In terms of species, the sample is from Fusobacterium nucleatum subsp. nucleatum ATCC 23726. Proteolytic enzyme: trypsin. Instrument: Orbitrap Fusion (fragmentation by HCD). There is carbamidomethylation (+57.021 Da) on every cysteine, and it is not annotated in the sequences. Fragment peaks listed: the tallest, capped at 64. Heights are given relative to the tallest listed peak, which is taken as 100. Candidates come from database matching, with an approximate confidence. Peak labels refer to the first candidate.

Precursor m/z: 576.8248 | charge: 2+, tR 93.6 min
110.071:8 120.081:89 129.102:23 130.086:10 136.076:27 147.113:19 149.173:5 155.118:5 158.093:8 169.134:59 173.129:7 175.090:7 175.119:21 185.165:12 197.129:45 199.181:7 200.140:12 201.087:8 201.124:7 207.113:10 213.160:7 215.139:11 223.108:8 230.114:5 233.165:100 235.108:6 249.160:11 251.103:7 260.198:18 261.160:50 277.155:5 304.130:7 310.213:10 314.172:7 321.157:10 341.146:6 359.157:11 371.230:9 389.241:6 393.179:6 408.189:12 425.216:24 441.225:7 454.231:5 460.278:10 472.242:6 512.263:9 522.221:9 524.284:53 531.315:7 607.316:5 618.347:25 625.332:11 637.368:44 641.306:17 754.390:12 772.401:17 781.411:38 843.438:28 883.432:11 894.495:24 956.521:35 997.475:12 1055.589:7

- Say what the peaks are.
  120.08  imm(F)
136.08  imm(Y)
158.09  y1-NH3
169.13  a2
175.12  y1
197.13  b2
310.21  b3
408.19  y3-NH3
425.22  y3
607.32  y5-H2O
625.33  y5
754.39  y6-H2O
772.40  y6
843.44  y7
956.52  y8
1055.59  y9

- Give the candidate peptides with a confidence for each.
  PVIAFSIYSR 99%

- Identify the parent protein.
  Heptosyltransferase (HMPREF0397_0069, D5RA34), residues 187 to 196.

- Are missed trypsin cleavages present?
  No.